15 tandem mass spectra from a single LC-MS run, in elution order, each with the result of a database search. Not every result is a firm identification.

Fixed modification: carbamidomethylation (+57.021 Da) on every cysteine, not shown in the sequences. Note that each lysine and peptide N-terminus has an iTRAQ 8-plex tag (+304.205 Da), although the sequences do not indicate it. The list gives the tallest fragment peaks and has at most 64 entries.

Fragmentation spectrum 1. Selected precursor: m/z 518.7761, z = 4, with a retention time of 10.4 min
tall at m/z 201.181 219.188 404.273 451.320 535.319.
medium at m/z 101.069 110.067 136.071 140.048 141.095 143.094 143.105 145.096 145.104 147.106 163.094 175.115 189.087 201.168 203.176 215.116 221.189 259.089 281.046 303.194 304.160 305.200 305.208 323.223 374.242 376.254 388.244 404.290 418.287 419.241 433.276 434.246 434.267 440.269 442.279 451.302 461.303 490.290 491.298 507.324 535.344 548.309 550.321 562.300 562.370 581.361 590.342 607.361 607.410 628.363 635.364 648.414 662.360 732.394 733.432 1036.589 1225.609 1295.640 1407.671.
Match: VMIQAADSDDDKR
Conf.: very likely, 90%
Elemental formula: C72[13C]14H146N24[15N]2O30S
Matched intensity: 15%
Fragment matches: 404.273 b1; 535.319 b2; 648.414 b3; 607.410 y2; 1225.609 y8; 101.069 imm(Q); 507.324 a2; 1407.671 y10-NH3; 419.241 y4^2+

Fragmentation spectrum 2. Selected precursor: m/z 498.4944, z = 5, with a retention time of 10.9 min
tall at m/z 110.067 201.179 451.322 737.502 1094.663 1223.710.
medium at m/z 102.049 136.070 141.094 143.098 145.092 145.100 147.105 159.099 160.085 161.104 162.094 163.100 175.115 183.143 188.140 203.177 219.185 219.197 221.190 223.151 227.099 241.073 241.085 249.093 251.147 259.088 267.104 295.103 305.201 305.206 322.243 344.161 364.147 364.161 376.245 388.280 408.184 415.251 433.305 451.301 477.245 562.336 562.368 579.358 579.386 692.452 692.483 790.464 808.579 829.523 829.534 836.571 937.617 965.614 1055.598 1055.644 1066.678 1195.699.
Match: KVEEEPIPEHIQK
Conf.: near certain, 99%
Elemental formula: C91[13C]21H186N27[15N]3O32
Matched intensity: 38%
Fragment matches: 737.502 b1; 1223.710 b5; 1094.663 b4; 451.322 y1; 965.614 b3; 364.161 PEH internal; 1055.598 y6; 836.571 b2; 829.523 y4; 579.386 y2; 562.336 y2-NH3; 692.452 y3; 808.579 a2; 477.245 IPEH internal; 937.617 a3; 1195.699 a5; 433.305 y1-H2O

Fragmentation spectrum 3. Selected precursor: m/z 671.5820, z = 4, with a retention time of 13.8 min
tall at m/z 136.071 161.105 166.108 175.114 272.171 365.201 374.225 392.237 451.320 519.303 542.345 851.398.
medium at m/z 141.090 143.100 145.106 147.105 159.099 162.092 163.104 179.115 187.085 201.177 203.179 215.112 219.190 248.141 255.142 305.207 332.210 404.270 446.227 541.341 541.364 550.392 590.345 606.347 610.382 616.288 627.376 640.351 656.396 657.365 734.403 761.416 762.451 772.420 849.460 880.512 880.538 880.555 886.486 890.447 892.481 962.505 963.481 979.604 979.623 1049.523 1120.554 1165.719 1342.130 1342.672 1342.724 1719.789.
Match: VDSQNVEGYRPAPDFEEDRR
Conf.: very likely, 90%
Elemental formula: C107[13C]7H175N34[15N]O40
Matched intensity: 10%
Fragment matches: 519.303 b2; 851.398 y6; 1719.789 y14-NH3; 734.403 b4; 616.288 y10^2+; 215.112 y3-NH3^2+; 606.347 b3

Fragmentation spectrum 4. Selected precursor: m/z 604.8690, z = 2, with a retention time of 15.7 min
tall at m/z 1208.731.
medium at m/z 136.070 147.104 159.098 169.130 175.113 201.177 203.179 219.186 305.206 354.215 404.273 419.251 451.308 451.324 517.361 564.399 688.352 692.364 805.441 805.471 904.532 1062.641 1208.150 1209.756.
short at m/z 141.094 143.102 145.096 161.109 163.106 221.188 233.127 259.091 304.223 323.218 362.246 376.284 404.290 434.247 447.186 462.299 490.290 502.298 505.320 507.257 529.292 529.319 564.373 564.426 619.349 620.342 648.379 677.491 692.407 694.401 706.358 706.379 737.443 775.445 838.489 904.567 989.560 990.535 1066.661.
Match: VLYGTPVR
Conf.: very likely, 90%
Elemental formula: C49[13C]7H93N14[15N]O14
Matched intensity: 12%
Fragment matches: 354.215 y3-NH3; 404.273 b1; 805.441 y7; 517.361 b2; 692.364 y6; 838.489 b5; 737.443 b4; 376.284 a1

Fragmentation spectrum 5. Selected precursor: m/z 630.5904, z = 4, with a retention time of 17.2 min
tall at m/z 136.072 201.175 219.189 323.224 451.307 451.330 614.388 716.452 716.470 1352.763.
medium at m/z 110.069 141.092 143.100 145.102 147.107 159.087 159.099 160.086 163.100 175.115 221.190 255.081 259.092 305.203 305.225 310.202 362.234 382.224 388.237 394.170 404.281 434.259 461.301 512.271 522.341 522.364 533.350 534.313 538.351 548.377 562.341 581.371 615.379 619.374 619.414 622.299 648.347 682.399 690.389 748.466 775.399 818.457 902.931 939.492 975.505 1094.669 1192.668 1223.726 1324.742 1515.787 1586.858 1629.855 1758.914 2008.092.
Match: EVEKEEYNEFYK
Conf.: very likely, 90%
Elemental formula: C94[13C]21H175N24[15N]3O35
Matched intensity: 17%
Fragment matches: 451.330 y1; 1352.763 b6; 614.388 y2; 1758.914 b9; 434.259 b1; 1629.855 b8; 1094.669 b4; 1223.726 b5; 1515.787 b7

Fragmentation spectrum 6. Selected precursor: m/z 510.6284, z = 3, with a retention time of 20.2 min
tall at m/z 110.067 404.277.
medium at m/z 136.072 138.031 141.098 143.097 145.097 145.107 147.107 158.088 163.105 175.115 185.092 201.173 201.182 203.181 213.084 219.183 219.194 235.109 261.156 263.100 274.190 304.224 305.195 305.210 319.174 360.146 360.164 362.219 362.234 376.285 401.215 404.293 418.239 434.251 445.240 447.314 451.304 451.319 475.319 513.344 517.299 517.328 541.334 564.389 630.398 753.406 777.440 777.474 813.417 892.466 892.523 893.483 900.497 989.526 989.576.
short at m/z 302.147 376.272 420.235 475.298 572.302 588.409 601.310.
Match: VHPDFLVVGSR
Conf.: near certain, 99%
Elemental formula: C63[13C]7H112N19[15N]O18
Matched intensity: 34%
From protein: UspA domain-containing protein (Ahy_A05g023440, A0A444YZ56)
Protein positions: 122-132
Fragment matches: 404.277 b1; 418.239 y4; 517.299 y5; 305.210 tag ion; 777.474 y7; 175.115 y1; 753.406 b4; 513.344 a2; 630.398 y6; 541.334 b2; 319.174 y3; 989.526 y9; 376.285 a1; 401.215 y4-NH3; 900.497 b5; 892.466 y8; 572.302 PDFLV internal; 302.147 y3-NH3

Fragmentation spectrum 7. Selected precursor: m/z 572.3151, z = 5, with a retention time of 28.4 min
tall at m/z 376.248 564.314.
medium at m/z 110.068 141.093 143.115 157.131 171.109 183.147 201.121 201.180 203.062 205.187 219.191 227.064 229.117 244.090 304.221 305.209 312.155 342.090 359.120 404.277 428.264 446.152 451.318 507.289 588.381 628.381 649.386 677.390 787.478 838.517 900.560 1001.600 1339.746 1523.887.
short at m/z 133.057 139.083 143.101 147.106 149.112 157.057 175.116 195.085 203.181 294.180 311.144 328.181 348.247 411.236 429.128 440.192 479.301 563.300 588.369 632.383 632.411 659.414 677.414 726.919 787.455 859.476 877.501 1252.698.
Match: AMGLSDQDIVALSGGHTLGAAHK
Conf.: near certain, 99%
Elemental formula: C109[13C]14H205N35[15N]2O38S
Matched intensity: 45%
Fragment matches: 564.314 b3; 376.248 b1; 451.318 y1; 507.289 b2; 588.381 y2; 677.390 b4; 787.478 y5; 1339.746 y11; 229.117 DI internal; 359.120 DQD internal; 446.152 SDQD internal; 1523.887 y13; 900.560 y6; 1001.600 y7; 1252.698 y10; 659.414 y3; 479.301 a2; 726.919 y12^2+

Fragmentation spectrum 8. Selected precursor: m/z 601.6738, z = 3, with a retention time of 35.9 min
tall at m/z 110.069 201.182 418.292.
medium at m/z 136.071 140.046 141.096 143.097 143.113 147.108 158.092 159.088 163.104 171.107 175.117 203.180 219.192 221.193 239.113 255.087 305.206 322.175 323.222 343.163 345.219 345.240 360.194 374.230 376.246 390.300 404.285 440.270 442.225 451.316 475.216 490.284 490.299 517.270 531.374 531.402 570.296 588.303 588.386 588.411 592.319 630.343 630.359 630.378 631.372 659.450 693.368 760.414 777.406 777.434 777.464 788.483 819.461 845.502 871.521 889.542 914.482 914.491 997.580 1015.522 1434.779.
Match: ILGAETHFLGDGIR
Conf.: near certain, 99%
Elemental formula: C74[13C]7H131N22[15N]O23
Matched intensity: 39%
From protein: Uncharacterized protein (Ahy_B06g079855, A0A444YGD3)
Protein positions: 89-102
Fragment matches: 110.069 imm(H); 418.292 b1; 345.219 y3; 630.359 y6; 777.434 y7; 788.483 b5; 175.117 y1; 517.270 y5; 588.411 b3; 659.450 b4; 889.542 b6; 531.374 b2; 390.300 a1; 158.092 y1-NH3; 1015.522 y9; 871.521 b6-H2O; 693.368 y13^2+; 760.414 y7-NH3; 914.482 y8; 343.163 LGDG internal

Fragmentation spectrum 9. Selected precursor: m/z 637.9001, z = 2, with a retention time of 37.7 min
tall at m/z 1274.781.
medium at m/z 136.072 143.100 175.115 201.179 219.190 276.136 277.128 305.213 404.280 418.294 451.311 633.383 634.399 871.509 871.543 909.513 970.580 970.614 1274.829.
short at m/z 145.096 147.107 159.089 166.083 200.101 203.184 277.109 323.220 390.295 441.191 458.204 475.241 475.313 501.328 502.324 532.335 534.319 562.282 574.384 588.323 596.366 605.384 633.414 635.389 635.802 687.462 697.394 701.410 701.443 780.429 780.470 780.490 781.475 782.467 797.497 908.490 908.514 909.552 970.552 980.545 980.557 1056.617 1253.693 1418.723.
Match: VAVILWNR
Conf.: very likely, 90%
Elemental formula: C53[13C]7H99N16[15N]O13
Matched intensity: 28%
Fragment matches: 1274.781 precursor; 871.509 y7; 404.280 b1; 305.213 tag ion; 475.313 b2; 574.384 b3; 588.323 y4; 701.410 y5; 687.462 b4; 475.241 y3

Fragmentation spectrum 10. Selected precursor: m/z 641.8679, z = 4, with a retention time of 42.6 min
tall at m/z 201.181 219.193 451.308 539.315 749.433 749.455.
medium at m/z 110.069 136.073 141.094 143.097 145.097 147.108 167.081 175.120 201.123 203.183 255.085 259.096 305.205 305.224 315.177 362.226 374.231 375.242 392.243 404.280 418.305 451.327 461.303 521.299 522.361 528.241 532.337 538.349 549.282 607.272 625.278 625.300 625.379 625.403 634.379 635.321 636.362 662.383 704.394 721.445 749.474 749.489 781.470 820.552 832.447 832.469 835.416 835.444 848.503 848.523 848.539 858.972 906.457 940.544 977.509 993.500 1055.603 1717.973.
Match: SFPLVPPSLDDPITGVSSK
Conf.: very likely, 90%
Elemental formula: C103[13C]14H190N26[15N]2O35
Matched intensity: 24%
From protein: 2-hydroxyisoflavanone dehydratase (DS421_19g674250, A0A6B9VER0)
Protein positions: 30-48
Fragment matches: 539.315 b2; 749.455 b4; 538.349 y2; 625.278 PPSLDD internal; 625.379 y3; 392.243 b1; 858.972 y14^2+; 848.523 b5; 781.470 y5; 521.299 b2-H2O; 636.362 b3

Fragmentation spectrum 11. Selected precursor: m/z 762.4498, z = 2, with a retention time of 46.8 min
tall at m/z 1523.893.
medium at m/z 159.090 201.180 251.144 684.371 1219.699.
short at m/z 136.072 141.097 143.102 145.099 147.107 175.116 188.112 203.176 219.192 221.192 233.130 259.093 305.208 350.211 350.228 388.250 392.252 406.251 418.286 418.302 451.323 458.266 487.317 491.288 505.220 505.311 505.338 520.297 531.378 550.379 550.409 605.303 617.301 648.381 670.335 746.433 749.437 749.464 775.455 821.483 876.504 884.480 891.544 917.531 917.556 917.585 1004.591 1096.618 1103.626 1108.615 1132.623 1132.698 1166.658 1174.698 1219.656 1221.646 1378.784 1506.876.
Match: SQLAATIAAFAR
Conf.: very likely, 90%
Elemental formula: C61[13C]7H114N19[15N]O19
Matched intensity: 8%
From protein: Synaptotagmin (Ahy_A01g001268, A0A445EMS9)
Protein positions: 33-44
Fragment matches: 749.437 y7; 1004.591 y10; 175.116 y1; 876.504 b6; 648.381 y6; 392.252 b1; 775.455 b5; 520.297 b2

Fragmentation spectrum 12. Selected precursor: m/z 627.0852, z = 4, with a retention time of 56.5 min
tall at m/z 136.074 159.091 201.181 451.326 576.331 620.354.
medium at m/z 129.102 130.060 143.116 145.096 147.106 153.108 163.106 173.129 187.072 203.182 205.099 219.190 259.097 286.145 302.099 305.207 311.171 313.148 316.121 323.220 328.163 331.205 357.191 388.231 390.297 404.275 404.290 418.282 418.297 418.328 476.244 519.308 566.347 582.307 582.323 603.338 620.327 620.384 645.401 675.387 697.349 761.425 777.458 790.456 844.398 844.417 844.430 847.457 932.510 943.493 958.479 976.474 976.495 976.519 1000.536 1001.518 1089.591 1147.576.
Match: VDGVDGEIVGLFGVFDGHGGVR
Conf.: near certain, 99%
Elemental formula: C105[13C]7H173N30[15N]O34
Matched intensity: 22%
Fragment matches: 576.331 b3; 844.398 y8; 976.495 b7; 404.275 b1; 582.307 y6; 697.349 y7; 1147.576 y11; 519.308 b2; 388.231 y4; 675.387 b4; 943.493 y9; 958.479 b7-H2O; 847.457 b6; 1089.591 b8; 302.099 DGE internal; 331.205 y3

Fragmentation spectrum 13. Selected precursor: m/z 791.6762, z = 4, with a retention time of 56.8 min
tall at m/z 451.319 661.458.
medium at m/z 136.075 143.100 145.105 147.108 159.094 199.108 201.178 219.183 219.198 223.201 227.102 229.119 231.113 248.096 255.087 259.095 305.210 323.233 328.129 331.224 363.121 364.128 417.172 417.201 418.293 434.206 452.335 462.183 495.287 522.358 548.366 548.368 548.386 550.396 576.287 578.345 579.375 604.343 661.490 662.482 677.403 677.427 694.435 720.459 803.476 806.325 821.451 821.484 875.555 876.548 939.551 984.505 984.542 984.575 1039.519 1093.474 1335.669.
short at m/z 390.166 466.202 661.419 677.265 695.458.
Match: SSVVSGYPTMAMEEM(ox)VGVLDVPLK
Conf.: long shot, 30%
Alternatives: SSVVSGYPTM(ox)AMEEMVGVLDVPLK (long shot, 30%); SSVVSGYPTMAM(ox)EEMVGVLDVPLK (long shot, 30%)
Fragment matches under the best match: 451.319 y1; 661.458 y3; 136.075 imm(Y); 984.542 b7; 578.345 b3; 875.555 y5

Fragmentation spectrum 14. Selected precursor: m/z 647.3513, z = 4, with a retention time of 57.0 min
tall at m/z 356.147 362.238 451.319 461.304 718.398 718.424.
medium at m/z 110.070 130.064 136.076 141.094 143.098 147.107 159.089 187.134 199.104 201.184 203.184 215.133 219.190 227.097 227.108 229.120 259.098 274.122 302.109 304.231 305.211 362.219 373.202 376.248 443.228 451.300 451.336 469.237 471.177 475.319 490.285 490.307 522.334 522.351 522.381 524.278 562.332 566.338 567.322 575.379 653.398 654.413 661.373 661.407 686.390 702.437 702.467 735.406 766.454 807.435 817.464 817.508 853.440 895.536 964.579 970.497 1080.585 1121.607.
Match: ANLDVFDWSIPEELMAK
Conf.: near certain, 99%
Elemental formula: C104[13C]14H184N26[15N]2O34S
Matched intensity: 26%
From protein: NADP-dependent oxidoreductase domain-containing protein (Ahy_B02g060783, A0A445AJH5)
Protein positions: 292-308
Fragment matches: 451.319 y1; 718.398 b4; 490.285 b2; 376.248 b1; 159.089 imm(W); 817.464 b5; 522.351 y2; 653.398 y3; 1121.607 y7; 661.373 y9^2+; 575.379 a3; 895.536 y5; 305.211 tag ion

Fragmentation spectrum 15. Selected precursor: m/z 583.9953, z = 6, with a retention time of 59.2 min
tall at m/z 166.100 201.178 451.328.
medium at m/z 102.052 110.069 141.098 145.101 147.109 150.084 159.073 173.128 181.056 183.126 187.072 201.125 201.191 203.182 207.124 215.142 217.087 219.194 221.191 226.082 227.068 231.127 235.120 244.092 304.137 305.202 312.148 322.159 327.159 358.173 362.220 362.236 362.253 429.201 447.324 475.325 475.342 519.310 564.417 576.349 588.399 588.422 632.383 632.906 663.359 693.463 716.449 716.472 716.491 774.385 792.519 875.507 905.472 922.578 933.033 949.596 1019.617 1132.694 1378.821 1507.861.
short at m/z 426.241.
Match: GILQPHSLIDELENILGEDQSTVELK
Conf.: very likely, 90%
Elemental formula: C140[13C]14H256N38[15N]2O51
Matched intensity: 33%
Fragment matches: 451.328 y1; 1507.861 b11; 564.417 y2; 1378.821 b10; 362.236 b1; 588.399 b3; 519.310 b7^2+; 1019.617 b7-H2O; 1132.694 b8-H2O; 693.463 y3; 447.324 a2; 110.069 imm(H); 716.472 b4; 475.325 b2; 875.507 b13^2+; 632.383 b9^2+; 792.519 y4

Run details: The sample comes from Arachis hypogaea. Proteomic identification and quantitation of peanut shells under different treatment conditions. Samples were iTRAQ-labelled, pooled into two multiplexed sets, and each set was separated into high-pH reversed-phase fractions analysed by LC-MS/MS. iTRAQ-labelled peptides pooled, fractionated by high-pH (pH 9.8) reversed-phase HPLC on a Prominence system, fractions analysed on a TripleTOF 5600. Sample conditions: run type: fraction series; material: shell; extract: high-pH reversed-phase peptide fraction; itraq channels: mixed treatment conditions. Cleavage enzyme: trypsin. The instrument used was TripleTOF 5600.